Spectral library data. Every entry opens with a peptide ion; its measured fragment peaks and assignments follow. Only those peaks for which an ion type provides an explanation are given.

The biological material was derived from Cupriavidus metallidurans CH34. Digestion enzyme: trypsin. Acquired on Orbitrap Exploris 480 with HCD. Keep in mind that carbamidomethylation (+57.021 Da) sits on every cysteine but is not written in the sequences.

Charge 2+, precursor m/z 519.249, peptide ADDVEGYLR
136.08 15 Imm-Y
158.09 7 y1-NH3
159.08 29 a2
175.12 42 y1
187.07 45 b2
231.06 7 int(DD)
271.18 10 y2-NH3
284.09 6 b3-H2O
288.20 6 y2
302.10 71 b3
350.13 5 int(EGY)
451.27 5 y3
491.26 5 y4-NH3
508.29 69 y4
619.32 12 y5-H2O
637.33 100 y5
736.40 29 y6
851.42 37 y7
966.45 12 y8
Reliability: 99%

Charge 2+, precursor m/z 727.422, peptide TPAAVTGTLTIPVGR
169.10 17 int(PA)
169.13 3 int(PV-CO)
171.11 22 a2
175.12 10 y1
181.10 2 b2-H2O
197.13 3 int(PV)
199.11 25 b2
232.14 3 y2
240.13 31 int(PAA)
242.15 2 a3
252.13 12 b3-H2O
254.15 2 int(PVG)
270.14 42 b3
272.16 2 int(AVT)
313.19 9 a4
323.17 9 b4-H2O
339.20 10 int(PAAV)
341.18 51 b4
411.24 9 y4-NH3
412.26 10 a5
422.24 10 b5-H2O
428.26 33 y4
440.25 12 b5
523.29 2 b6-H2O
580.31 3 b7-H2O
642.39 15 y6
681.36 2 b8-H2O
755.48 12 y7
794.44 2 b9-H2O
856.52 13 y8
913.55 49 y9
996.58 6 y10-H2O
1014.59 100 y10
1095.66 4 y11-H2O
1113.66 40 y11
1166.69 2 y12-H2O
1184.70 25 y12
1237.72 2 y13-H2O
1255.73 22 y13
Reliability: 99%

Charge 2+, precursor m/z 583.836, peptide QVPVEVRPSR
169.13 20 int(VP-CO)
175.12 22 y1
197.13 13 int(VP)
200.14 73 a2
210.12 11 b2-H2O
228.13 15 b2
307.69 13 y5^2
326.17 6 int(PVE)
359.20 12 y3
461.76 12 y8-NH3^2
470.27 100 y8^2
519.81 7 y9^2
574.83 25 precursor-H2O^2
575.33 52 precursor-NH3^2
581.34 4 int(PVEVR)
597.34 5 y5-NH3
614.37 4 y5
726.38 12 y6-NH3
825.46 6 y7-NH3
921.52 4 y8-H2O
939.54 51 y8
Reliability: 98%